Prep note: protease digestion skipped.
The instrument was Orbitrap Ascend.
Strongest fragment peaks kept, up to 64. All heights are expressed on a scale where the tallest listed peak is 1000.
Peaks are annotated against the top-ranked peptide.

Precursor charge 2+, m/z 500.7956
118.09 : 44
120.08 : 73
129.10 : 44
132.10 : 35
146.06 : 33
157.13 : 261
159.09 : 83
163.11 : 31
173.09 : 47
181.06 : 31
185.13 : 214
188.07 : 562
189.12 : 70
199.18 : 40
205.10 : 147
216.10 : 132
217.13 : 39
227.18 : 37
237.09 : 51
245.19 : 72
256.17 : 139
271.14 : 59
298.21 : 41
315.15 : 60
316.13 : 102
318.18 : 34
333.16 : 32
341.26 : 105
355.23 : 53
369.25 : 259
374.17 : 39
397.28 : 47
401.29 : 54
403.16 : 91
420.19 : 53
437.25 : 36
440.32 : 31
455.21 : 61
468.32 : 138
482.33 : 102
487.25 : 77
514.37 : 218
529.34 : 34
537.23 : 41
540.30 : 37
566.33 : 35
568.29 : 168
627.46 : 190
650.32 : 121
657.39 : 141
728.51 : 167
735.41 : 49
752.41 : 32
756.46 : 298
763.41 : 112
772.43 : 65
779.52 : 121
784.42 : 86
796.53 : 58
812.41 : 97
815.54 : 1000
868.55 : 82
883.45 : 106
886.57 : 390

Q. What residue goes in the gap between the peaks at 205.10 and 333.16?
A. The two peaks differ by 128.06; this matches glutamine (Q), residue mass 128.06.

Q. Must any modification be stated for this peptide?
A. No, nothing to report.

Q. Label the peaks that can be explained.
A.
205.10 y1
333.16 y2
420.19 y3
185.13 b2
256.17 b3
369.25 b4
482.33 b5
315.15 y2-H2O
316.13 y2-NH3
403.16 y3-NH3
157.13 a2
341.26 a4
298.21 AII internal
397.28 AIIV internal
159.09 imm(W)

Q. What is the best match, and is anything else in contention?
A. IAAIIVSQW, almost certain
Likely co-fragmented peptide: IASTILRLI (2+, m/z 500.33): y1 132.10, y2 245.19, y3 401.29, y4 514.37, y5 627.46, y6 728.51, y7 815.54, y8 886.57